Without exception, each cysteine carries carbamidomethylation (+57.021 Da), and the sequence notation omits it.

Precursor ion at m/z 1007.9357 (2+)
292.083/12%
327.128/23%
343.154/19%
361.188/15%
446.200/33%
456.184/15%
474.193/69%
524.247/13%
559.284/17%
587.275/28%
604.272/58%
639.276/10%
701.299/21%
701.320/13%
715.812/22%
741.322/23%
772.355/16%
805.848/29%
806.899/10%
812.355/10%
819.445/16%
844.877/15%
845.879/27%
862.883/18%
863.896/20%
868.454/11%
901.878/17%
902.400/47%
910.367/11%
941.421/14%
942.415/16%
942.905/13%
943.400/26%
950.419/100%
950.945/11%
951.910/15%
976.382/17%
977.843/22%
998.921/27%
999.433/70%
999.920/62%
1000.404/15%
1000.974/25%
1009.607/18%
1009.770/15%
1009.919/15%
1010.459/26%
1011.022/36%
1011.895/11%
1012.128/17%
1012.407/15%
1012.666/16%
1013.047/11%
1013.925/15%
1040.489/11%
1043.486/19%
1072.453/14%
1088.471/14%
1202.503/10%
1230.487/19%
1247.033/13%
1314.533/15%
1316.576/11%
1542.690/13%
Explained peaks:
327.128  b3
361.188  y2
446.200  a4
456.184  b4-18
474.193  b4
559.284  a5
587.275  b5
604.272  y4
701.320  b6
741.322  y5
844.877  y13^2
910.367  y7-17
941.421  y15-18^2
950.419  y15^2
998.921  precursor-18^2
999.433  precursor-17^2
1040.489  y8
1088.471  b9
1314.533  y10
Candidates: {"DPNFINNCLDAHNEWR": "99%"}
PTMs: only the fixed ones; Calculated monoisotopic mass: 2013.8752 Da; Share of listed intensity explained: 41%; Backbone bonds with an ion: 10 of 15; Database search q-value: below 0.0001; Observed mass: 2013.857 Da; Peptide ends: one end was not made by the enzyme; Residues the ladder does not order: P2-N3, N7-C8, D10-A11, N13-E14, W15-R16

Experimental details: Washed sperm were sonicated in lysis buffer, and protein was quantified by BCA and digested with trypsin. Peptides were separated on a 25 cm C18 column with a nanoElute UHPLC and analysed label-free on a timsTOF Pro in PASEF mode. Recorded for this sample: organism: Macaca fascicularis; material: sperm. The digest was prepared with trypsin. These spectra were measured on timsTOF Pro.